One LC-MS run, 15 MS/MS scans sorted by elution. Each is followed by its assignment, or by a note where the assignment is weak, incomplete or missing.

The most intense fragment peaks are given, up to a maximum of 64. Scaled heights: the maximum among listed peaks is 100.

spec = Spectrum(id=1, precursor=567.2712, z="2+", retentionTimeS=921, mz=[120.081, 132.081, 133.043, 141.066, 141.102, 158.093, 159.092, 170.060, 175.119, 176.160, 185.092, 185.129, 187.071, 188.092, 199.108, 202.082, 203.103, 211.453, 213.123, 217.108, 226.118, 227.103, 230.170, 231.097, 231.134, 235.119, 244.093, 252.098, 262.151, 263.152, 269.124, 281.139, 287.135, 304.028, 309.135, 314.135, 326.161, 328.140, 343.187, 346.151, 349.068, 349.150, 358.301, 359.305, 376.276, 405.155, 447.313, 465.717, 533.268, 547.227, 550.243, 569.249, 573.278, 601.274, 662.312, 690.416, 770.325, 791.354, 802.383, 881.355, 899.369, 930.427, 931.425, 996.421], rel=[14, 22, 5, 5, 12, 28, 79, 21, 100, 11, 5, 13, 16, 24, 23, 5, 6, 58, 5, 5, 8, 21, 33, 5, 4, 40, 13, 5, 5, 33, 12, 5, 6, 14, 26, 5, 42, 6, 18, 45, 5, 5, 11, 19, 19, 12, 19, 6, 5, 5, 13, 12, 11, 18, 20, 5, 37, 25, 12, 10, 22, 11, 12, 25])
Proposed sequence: WREEQTER
Confidence: secure
Close rivals: nothing close
Intensity explained: 33%
Bond coverage: 4 of 7
Source protein: Clathrin light chain A (Clta, O08585)
Ions assigned: 175.119 -> y1, 159.092 -> Imm-W, 326.161 -> b2-17, 158.093 -> y1-17, 791.354 -> y6, 662.312 -> y5, 601.274 -> b4, 343.187 -> b2, 931.425 -> y7-17 M+1, 573.278 -> a4, 930.427 -> y7-17, 465.717 -> y7-17^2, 287.135 -> y2-17, 533.268 -> y4

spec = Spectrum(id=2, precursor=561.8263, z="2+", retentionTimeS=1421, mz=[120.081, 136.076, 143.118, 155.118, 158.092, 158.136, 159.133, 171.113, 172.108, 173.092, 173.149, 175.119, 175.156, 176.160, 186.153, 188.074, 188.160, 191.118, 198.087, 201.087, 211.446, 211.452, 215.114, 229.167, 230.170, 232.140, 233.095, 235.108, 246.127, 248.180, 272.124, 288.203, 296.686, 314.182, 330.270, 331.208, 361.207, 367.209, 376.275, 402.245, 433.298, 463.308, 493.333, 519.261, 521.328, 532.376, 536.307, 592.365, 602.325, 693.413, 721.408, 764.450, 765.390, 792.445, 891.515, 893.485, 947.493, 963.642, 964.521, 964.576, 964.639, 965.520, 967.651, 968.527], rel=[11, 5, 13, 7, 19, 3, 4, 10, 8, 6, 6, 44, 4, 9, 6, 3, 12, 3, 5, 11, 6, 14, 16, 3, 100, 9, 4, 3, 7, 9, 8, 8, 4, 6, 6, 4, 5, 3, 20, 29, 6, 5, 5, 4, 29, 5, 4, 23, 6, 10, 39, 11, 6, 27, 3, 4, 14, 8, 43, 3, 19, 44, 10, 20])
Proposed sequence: K(tmt)YAEAVGR
Confidence: favoured
Close rivals: (tmt)-KYAEAVGR, outside chance
Source protein: Phosphoglycerate kinase 1 (Pgk1, P09411)
Ions assigned (first sequence): 230.170 -> intact tag, 175.119 -> y1, 721.408 -> b4, 521.328 -> b2, 402.245 -> y4, 792.445 -> b5, 592.365 -> b3, 158.092 -> y1-17, 215.114 -> y2-17, 764.450 -> a5, 693.413 -> a4, 232.140 -> y2, 272.124 -> internal AEA, 602.325 -> y6, 765.390 -> y7, 314.182 -> y3-17, 330.270 -> a1, 493.333 -> a2, 361.207 -> b4^2, 136.076 -> Imm-Y, 331.208 -> y3, 891.515 -> b6

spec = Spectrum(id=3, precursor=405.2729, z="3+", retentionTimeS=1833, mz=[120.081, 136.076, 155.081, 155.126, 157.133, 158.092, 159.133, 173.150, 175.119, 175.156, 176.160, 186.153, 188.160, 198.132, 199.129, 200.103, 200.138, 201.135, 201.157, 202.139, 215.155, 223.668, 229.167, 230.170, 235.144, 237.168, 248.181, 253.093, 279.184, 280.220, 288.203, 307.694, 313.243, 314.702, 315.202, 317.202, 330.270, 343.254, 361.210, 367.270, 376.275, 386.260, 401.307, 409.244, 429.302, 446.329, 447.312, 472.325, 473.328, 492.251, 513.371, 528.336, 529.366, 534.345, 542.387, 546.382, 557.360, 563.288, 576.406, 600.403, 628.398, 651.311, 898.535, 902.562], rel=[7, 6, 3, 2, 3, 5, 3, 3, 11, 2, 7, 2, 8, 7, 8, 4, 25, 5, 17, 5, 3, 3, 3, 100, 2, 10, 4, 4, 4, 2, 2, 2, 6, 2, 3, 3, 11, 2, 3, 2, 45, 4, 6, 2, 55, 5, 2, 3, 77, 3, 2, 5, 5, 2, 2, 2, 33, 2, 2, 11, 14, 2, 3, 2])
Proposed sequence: K(tmt)AQALPK(tmt)
Confidence: outside chance
Close rivals: nothing close
Ions assigned: 230.170 -> intact tag, 473.328 -> y2, 429.302 -> b2, 376.275 -> y1, 557.360 -> b3, 628.398 -> b4, 600.403 -> a4, 330.270 -> a1, 237.168 -> y2^2, 401.307 -> a2, 529.366 -> a3, 200.103 -> internal AQ, 279.184 -> b3^2, 215.155 -> b2^2, 314.702 -> b4^2

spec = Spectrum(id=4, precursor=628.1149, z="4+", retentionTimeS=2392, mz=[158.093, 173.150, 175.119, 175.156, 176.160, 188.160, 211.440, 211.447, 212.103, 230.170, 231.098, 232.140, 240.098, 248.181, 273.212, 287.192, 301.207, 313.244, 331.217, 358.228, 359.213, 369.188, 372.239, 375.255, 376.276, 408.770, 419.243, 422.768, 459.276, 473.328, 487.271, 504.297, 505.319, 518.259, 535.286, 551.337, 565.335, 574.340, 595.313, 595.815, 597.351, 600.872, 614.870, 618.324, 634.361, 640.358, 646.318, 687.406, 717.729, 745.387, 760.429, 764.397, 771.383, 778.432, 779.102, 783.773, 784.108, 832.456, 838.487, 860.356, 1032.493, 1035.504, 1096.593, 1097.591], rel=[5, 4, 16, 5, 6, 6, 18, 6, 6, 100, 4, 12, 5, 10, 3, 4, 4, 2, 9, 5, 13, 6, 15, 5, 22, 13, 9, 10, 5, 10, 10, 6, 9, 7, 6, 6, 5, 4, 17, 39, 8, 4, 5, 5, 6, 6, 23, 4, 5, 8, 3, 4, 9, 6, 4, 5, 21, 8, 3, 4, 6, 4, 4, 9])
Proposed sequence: (tmt)-EQK(tmt)PSTVAC(cam)GK(tmt)EEK(tmt) via the M+2 peak
Confidence: secure
Close rivals: nothing close
Intensity explained: 33%
Bond coverage: 8 of 13
Source protein: La-related protein 4B (Larp4b, Q6A0A2)
Ions assigned: 230.170 -> intact tag, 376.276 -> y1, 359.213 -> b1, 487.271 -> b2, 422.768 -> b3^2, 505.319 -> y2, 832.456 -> y11^2, 640.358 -> y7^2, 634.361 -> y3, 614.870 -> b7^2, 565.335 -> b6^2, 459.276 -> a2

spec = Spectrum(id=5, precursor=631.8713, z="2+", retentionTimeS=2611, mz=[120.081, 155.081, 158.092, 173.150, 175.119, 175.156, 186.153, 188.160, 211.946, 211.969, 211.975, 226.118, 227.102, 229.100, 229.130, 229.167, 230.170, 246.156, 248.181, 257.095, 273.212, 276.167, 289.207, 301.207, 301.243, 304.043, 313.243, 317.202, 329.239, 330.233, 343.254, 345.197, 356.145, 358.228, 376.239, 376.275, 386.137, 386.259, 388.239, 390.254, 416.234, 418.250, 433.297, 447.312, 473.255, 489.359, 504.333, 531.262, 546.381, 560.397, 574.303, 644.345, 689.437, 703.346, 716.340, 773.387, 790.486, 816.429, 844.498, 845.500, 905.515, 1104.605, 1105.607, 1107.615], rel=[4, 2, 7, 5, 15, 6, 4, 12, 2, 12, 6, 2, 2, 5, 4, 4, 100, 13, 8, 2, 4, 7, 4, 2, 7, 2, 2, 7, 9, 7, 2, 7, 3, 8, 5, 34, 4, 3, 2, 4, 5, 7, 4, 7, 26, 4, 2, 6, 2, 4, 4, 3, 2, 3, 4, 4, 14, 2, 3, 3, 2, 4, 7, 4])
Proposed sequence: (tmt)-QN(deam)TELAK(tmt)
Confidence: secure
Close rivals: nothing close
Intensity explained: 46%
Bond coverage: 6 of 6
Ions assigned: 230.170 -> intact tag, 376.275 -> y1, 473.255 -> b2, 790.486 -> y5, 358.228 -> b1, 447.312 -> y2, 330.233 -> a1, 560.397 -> y3, 574.303 -> b3, 703.346 -> b4, 689.437 -> y4, 816.429 -> b5, 905.515 -> y6

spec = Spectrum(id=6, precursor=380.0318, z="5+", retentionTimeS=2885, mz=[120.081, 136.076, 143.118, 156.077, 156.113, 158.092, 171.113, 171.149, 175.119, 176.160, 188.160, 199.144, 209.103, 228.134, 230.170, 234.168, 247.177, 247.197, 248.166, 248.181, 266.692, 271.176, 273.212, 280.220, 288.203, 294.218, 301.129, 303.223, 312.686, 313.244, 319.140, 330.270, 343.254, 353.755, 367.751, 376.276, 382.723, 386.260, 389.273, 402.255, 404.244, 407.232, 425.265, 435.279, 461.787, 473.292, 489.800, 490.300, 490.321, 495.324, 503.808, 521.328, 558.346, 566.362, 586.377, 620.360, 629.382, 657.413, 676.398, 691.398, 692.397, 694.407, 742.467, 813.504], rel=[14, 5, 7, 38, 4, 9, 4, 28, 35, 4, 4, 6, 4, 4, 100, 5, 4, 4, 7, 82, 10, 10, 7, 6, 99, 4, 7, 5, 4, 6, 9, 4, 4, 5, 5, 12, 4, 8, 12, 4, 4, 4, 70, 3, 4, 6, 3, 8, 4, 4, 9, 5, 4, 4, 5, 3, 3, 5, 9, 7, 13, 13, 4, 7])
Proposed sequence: (tmt)-VVAGVATALAHK(tmt)YH via the M+1 peak
Confidence: outside chance
Close rivals: nothing close
Ions assigned: 230.170 -> intact tag, 156.077 -> y1, 676.398 -> y3, 319.140 -> y2, 301.129 -> y2-18, 136.076 -> Imm-Y, 407.232 -> y4^2

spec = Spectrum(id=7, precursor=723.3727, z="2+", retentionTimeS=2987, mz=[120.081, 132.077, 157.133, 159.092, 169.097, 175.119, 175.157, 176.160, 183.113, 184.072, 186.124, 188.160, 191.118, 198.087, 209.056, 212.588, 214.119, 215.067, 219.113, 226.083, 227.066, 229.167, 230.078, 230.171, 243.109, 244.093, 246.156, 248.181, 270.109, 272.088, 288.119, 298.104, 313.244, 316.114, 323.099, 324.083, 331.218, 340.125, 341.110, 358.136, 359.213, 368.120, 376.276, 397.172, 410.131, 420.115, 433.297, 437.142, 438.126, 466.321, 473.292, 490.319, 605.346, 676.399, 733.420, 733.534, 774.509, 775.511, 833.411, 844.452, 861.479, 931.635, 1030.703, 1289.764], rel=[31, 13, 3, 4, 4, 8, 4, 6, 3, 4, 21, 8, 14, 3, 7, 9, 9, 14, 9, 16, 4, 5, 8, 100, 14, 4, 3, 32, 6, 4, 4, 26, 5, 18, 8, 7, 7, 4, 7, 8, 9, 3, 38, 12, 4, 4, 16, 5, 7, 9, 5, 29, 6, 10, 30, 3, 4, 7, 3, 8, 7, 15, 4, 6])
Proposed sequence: NQDNLQGWNK(tmt)
Confidence: secure
Close rivals: nothing close
Intensity explained: 39%
Bond coverage: 7 of 9
Source protein: UMP-CMP kinase (Cmpk1, Q9DBP5)
Ions assigned: 230.171 -> intact tag, 376.276 -> y1, 733.420 -> y4, 490.319 -> y2, 226.083 -> b2-17, 243.109 -> b2, 676.399 -> y3, 844.452 -> y5-17, 358.136 -> b3, 861.479 -> y5, 341.110 -> b3-17, 473.292 -> y2-17, 340.125 -> b3-18, 159.092 -> Imm-W

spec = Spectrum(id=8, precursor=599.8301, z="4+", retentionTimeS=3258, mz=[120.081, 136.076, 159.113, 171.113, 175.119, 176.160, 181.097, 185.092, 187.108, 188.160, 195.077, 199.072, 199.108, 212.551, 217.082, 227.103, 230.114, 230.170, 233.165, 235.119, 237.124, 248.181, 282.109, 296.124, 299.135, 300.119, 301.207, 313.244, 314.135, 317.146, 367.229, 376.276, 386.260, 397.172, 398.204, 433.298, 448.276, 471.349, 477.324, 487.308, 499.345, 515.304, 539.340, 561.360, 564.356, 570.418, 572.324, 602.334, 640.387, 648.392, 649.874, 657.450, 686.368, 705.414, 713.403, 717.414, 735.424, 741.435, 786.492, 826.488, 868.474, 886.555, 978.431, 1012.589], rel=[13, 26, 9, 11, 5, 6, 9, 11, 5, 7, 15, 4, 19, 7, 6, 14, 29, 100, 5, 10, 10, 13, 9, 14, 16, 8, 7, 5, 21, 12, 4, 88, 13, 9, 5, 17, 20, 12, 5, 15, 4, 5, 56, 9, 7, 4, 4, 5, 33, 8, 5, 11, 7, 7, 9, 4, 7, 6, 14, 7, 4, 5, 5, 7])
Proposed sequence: TQSVLK(tmt)EPEPTDTTTYK(tmt)
Confidence: probable
Close rivals: nothing close
Intensity explained: 52%
Bond coverage: 7 of 16
Source protein: NADH dehydrogenase [ubiquinone] flavoprotein 3, mitochondrial (Ndufv3, Q8BK30)
Ions assigned: 230.170 -> intact tag, 376.276 -> y1, 539.340 -> y2, 640.387 -> y3, 230.114 -> b2, 136.076 -> Imm-Y, 314.135 -> internal PTD, 299.135 -> b3-18, 296.124 -> internal PTD-18, 317.146 -> b3, 657.450 -> internal SVLK(tmt), 713.403 -> internal K(tmt)EPE, 300.119 -> b3-17, 741.435 -> y4, 398.204 -> b4-18, 886.555 -> b6, 570.418 -> internal VLK(tmt)

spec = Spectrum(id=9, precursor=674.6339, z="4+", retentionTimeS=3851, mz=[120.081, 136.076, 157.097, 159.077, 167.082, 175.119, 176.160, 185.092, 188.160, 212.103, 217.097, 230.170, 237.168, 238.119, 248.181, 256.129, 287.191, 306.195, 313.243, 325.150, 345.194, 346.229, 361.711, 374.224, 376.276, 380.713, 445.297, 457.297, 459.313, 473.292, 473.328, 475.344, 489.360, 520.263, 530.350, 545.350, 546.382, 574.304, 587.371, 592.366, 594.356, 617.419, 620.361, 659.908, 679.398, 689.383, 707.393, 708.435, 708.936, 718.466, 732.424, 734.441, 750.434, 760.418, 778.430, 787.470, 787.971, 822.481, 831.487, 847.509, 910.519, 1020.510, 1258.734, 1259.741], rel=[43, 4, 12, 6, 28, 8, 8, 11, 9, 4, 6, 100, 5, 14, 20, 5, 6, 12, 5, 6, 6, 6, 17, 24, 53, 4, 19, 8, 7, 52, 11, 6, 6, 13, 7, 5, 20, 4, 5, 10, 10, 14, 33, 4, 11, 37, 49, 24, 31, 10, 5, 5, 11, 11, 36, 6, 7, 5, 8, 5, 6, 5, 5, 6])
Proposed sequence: (tmt)-GSVFSAPSASGTPNK(tmt)ETAGLK(tmt) via the M+2 peak
Confidence: secure
Close rivals: nothing close
Intensity explained: 76%
Bond coverage: 15 of 20
Source protein: Caldesmon 1 (Cald1, E9QA15)
Ions assigned: 230.170 -> intact tag, 376.276 -> y1, 473.292 -> b3, 707.393 -> b5, 120.081 -> Imm-F, 689.383 -> b5-18, 778.430 -> b6, 620.361 -> b4, 708.936 -> y9^2 M+1, 167.082 -> internal PS-18, 374.224 -> b2, 708.435 -> y9^2, 546.382 -> y3, 445.297 -> a3, 617.419 -> y4, 238.119 -> internal SAP-18, 157.097 -> internal PS-28, 679.398 -> a5, 750.434 -> a6, 185.092 -> internal PS, 760.418 -> b6-18, 718.466 -> y5, 592.366 -> a4, 787.971 -> y11^2 M+1, 287.191 -> b1, 787.470 -> y11^2, 159.077 -> internal SA, 489.360 -> y2, 346.229 -> a2, 256.129 -> internal SAP, 847.509 -> y6, 659.908 -> y8^2, 212.103 -> internal PN

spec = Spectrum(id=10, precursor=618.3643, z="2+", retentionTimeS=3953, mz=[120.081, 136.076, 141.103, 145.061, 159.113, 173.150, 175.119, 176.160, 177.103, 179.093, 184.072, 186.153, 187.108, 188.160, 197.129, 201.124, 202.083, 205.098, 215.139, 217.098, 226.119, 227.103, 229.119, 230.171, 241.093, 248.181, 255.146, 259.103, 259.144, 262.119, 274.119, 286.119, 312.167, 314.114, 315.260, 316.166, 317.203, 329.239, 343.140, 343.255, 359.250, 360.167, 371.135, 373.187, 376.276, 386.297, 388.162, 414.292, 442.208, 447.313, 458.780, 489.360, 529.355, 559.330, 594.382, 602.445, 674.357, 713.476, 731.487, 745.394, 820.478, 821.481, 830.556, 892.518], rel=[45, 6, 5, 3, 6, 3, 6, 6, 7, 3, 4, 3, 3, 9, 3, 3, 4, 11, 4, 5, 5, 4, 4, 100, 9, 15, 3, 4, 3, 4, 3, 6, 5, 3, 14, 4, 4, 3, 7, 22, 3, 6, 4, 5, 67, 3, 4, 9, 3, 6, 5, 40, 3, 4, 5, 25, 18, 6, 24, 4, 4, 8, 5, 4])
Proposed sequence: FGGGSVELLK(tmt)
Confidence: secure
Close rivals: nothing close
Intensity explained: 56%
Bond coverage: 7 of 9
Source protein: Trifunctional enzyme subunit alpha, mitochondrial (Hadha, Q8BMS1)
Ions assigned: 230.171 -> intact tag, 376.276 -> y1, 120.081 -> Imm-F, 489.360 -> y2, 602.445 -> y3, 731.487 -> y4, 205.098 -> b2, 177.103 -> a2, 713.476 -> y4-18, 830.556 -> y5, 388.162 -> b5-18, 202.083 -> internal GGS, 259.103 -> internal GGGS, 262.119 -> b3, 184.072 -> internal GGS-18, 359.250 -> y1-17

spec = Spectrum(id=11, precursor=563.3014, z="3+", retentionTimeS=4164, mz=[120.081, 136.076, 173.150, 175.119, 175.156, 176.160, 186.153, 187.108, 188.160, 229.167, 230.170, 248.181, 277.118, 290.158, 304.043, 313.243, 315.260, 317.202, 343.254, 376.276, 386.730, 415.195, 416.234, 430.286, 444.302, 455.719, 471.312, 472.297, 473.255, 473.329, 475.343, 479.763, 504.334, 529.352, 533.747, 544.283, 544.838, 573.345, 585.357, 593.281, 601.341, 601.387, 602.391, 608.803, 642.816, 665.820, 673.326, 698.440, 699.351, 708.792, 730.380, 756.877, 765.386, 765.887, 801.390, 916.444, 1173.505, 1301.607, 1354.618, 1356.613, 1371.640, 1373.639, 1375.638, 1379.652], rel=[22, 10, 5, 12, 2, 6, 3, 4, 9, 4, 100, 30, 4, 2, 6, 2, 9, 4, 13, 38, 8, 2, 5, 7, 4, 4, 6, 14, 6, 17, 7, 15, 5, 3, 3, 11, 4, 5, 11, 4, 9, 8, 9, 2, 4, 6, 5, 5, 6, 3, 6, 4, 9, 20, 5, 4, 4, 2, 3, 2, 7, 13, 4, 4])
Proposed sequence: none found

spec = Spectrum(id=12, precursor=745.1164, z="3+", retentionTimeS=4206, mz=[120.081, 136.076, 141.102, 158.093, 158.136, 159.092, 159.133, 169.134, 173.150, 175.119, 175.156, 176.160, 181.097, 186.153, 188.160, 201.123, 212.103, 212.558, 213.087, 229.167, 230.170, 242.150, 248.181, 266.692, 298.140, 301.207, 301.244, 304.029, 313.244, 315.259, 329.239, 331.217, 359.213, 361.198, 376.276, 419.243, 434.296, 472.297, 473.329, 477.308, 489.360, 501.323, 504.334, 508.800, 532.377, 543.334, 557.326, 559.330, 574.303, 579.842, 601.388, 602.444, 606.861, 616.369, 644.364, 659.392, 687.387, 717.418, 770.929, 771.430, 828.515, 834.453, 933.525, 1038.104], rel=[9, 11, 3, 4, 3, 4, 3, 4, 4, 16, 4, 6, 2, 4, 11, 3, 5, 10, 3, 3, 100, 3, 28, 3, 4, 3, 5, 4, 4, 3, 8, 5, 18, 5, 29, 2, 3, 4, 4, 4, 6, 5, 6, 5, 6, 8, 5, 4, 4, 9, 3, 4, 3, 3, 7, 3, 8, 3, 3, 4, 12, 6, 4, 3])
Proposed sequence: (tmt)-EISQFVNK(tmt)PNLQK(tmt) via the M+1 peak
Confidence: secure
Close rivals: nothing close
Intensity explained: 44%
Bond coverage: 9 of 12
Source protein: Golgb1 protein (Golgb1, B2RWW2)
Ions assigned: 230.170 -> intact tag, 376.276 -> y1, 359.213 -> b1, 828.515 -> y5, 120.081 -> Imm-F, 687.387 -> b4, 504.334 -> y2, 834.453 -> b5, 331.217 -> a1, 559.330 -> b3, 933.525 -> b6, 472.297 -> b2, 659.392 -> a4

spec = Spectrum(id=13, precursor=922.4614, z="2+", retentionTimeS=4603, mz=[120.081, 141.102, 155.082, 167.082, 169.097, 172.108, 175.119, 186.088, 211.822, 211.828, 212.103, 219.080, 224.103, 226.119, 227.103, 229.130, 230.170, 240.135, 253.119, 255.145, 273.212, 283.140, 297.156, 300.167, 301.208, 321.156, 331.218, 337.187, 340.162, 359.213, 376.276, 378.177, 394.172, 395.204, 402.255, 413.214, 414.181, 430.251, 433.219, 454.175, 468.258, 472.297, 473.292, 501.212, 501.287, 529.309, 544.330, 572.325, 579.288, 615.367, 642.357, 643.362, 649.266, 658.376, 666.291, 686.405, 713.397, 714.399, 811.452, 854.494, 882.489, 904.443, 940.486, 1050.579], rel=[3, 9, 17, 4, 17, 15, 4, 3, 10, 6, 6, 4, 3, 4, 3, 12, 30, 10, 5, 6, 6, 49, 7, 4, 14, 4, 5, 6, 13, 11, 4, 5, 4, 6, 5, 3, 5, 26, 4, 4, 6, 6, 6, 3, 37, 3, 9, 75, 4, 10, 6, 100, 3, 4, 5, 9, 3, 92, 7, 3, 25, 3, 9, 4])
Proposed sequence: unidentified

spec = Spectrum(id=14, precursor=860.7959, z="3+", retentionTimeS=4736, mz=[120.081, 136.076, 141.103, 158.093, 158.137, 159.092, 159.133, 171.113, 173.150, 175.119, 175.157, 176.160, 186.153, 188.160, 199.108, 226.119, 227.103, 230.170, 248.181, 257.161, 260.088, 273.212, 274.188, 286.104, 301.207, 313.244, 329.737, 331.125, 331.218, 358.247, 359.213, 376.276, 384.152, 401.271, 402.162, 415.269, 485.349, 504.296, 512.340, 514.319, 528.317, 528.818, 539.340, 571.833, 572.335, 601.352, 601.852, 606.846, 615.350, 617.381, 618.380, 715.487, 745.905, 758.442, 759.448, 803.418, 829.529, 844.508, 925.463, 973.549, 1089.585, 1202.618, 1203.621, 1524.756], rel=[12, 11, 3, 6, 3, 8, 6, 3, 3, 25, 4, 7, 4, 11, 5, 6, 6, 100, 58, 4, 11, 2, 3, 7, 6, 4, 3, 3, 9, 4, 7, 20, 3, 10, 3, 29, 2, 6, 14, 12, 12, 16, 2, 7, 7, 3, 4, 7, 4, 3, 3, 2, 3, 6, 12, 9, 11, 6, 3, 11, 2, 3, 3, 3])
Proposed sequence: (tmt)-AK(tmt)GNPESSFNDENLLMVVR via the M+2 peak
Confidence: secure
Close rivals: nothing close
Intensity explained: 51%
Bond coverage: 15 of 18
Source protein: Cytochrome P450 2D9 (Cyp2d9, P11714)
Ions assigned: 230.170 -> intact tag, 415.269 -> b4^2, 175.119 -> y1, 528.818 -> b6^2 M+1, 120.081 -> Imm-F, 528.317 -> b6^2, 829.529 -> b4, 973.549 -> y8, 803.418 -> b11^2, 572.335 -> b7^2 M+1, 571.833 -> b7^2, 504.296 -> y4, 158.093 -> y1-17, 844.508 -> y7, 301.207 -> b1, 358.247 -> b3^2, 257.161 -> y2-17, 615.350 -> b8^2, 329.737 -> b2^2, 745.905 -> b10^2, 1203.621 -> y10 M+1, 1202.618 -> y10, 618.380 -> y5 M+1, 617.381 -> y5, 274.188 -> y2, 715.487 -> b3, 273.212 -> a1

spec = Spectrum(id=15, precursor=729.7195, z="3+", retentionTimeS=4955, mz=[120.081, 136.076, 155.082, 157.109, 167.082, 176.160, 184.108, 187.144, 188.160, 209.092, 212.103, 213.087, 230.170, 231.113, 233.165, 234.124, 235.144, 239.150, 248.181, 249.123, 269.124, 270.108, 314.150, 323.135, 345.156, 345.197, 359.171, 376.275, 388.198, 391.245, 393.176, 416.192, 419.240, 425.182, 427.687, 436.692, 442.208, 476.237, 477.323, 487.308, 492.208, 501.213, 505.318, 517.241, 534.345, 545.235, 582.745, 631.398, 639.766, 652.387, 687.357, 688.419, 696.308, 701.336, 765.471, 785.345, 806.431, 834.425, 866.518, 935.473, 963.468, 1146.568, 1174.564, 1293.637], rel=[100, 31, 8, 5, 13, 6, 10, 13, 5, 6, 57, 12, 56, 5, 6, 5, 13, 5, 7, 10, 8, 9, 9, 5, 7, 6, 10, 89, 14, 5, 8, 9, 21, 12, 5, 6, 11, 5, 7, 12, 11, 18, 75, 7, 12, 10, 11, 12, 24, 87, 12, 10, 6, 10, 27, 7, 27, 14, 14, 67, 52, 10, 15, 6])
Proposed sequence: YVRPGGGFEPNFTLFEK(tmt)
Confidence: secure
Close rivals: nothing close
Intensity explained: 73%
Bond coverage: 10 of 16
Source protein: Glutathione peroxidase 1 (Gpx1, P11352)
Ions assigned: 120.081 -> Imm-F, 376.275 -> y1, 652.387 -> y3, 505.318 -> y2, 935.473 -> a9, 212.103 -> internal PN, 230.170 -> intact tag, 963.468 -> b9, 136.076 -> Imm-Y, 765.471 -> y4, 806.431 -> a8, 419.240 -> b3, 1174.564 -> b11, 866.518 -> y5, 834.425 -> b8, 235.144 -> a2, 687.357 -> b7, 487.308 -> y2-18, 545.235 -> internal PGGGFE, 1146.568 -> a11, 249.123 -> internal FT, 184.108 -> internal PN-28, 359.171 -> internal PNF, 416.192 -> internal PGGGF, 155.082 -> internal PG, 269.124 -> internal PGGG, 231.113 -> internal FT-18, 391.245 -> a3

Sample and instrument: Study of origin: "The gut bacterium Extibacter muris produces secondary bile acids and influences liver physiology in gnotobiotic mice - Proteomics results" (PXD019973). Sample origin: Mus musculus. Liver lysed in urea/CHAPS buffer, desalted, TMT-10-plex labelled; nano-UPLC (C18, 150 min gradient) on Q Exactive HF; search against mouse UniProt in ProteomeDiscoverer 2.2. Conditions of this sample: material: liver. Protease: trypsin. The instrument in this experiment was Q Exactive HF.